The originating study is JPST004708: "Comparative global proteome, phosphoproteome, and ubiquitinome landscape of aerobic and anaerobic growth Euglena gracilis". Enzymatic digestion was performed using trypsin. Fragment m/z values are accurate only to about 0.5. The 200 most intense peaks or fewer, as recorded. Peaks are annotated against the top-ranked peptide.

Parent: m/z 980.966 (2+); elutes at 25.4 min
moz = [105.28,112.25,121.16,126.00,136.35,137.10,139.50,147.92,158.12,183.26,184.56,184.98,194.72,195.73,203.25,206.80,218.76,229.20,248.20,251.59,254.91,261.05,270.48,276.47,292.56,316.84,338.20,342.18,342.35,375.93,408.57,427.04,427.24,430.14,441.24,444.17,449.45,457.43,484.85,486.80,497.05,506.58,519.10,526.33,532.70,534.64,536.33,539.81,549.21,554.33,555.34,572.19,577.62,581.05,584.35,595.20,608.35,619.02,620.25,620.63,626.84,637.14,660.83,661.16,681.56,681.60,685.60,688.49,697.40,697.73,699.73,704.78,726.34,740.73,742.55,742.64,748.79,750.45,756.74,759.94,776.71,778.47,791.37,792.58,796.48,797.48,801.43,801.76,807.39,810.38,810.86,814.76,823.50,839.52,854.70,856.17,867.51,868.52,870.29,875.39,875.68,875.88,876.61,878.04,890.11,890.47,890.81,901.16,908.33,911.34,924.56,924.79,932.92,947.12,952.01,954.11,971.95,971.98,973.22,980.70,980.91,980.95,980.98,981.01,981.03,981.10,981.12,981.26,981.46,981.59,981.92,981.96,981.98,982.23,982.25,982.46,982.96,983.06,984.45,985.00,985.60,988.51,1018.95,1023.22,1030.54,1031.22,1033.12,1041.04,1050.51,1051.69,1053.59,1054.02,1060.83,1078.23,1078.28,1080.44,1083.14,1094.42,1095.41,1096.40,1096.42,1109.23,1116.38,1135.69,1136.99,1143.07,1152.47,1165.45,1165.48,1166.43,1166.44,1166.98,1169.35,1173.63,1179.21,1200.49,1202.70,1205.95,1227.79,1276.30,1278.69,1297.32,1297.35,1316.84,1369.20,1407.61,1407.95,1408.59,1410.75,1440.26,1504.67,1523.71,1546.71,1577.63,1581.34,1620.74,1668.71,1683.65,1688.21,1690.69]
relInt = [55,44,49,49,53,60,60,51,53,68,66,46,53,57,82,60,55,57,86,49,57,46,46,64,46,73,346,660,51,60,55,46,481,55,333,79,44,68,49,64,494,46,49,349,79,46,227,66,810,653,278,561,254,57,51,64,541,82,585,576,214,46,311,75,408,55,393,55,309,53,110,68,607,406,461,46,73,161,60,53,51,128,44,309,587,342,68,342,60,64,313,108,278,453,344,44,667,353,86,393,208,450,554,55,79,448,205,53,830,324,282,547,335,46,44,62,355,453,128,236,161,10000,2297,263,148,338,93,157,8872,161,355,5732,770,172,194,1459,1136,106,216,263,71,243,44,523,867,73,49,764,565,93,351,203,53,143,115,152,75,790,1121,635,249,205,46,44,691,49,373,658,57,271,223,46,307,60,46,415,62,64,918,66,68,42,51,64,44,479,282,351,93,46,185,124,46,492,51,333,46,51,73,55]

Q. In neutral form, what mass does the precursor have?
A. 1959.917 Da, obtained as 2 × (m/z − 1.00728).

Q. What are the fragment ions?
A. y(7) (908.33); y(9) +GE (1094.42); y(10) +A (1165.45); y(11) +K[+114.0429] (1407.61); y(13)(2+) +VL (810.86); y(14)(2+) +E (875.39); b(3) +VIE (342.18); b(4) +V (441.24); b(5) +L (554.33); b(6) +K[+114.0429] (796.48); b(7) +A (867.51); b(8) +G (924.56); b(9) +E (1053.59); y(1)-NH3 (158.12); b(5)-H2O (536.33); b(6)-H2O (778.47); a(5) (526.33); a(7) (839.52); p-H2O(2+) (971.98); b(5)+i (555.34); b(6)+i (797.48); b(7)+i (868.52)

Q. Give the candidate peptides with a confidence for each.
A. VIEVLK[+114.0429]AGEC[+57.0215]EADEER (confidence 99%)